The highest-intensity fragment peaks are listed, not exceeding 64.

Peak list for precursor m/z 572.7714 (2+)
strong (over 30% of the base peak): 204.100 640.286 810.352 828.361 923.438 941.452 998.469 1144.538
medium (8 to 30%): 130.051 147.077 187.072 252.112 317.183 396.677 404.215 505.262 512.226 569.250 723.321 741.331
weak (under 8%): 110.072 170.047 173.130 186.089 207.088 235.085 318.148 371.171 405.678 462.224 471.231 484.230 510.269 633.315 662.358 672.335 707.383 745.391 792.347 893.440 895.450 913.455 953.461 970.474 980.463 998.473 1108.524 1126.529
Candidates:
1. HNPYGATSLGQ [0.99]
Chemical formula: C49H73N15O17
Theoretical neutral mass: 1143.5309 Da
Bonds covered: 8 of 10
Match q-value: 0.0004
Source protein: C3H1-type domain-containing protein (Tb07.28I8.10, D6XKD1)
Taxon: Trypanosoma brucei
Stretches of unproven order: H1-N2, P3-Y4
Identified fragments:
ion	m/z
imm H	110.072
y1-NH3	130.051
y1	147.077
y2-H2O	186.089
y2-NH3	187.072
y2	204.100
b2-NH3	235.085
b2	252.112
y3	317.183
internal PYG	318.148
b7^2+	371.171
y4	404.215
b8-H2O^2+	405.678
b9-H2O^2+	462.224
b9^2+	471.231
a4	484.230
y5	505.262
b4	512.226
b5	569.250
y7	633.315
b6	640.286
b7-H2O	723.321
b7	741.331
b8-H2O	810.352
b8	828.361
y9	893.440
a9	913.455
b9-H2O	923.438
b9	941.452
a10	970.474
b10-H2O	980.463
b10	998.469
p	1144.538

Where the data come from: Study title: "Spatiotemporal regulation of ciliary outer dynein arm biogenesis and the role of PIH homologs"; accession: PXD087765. The sample analysed here came from Trypanosoma brucei. Sample details: genotype: PIH1D1 RNAi knockdown. Digestion protease: trypsin. The data come from TripleTOF 5600.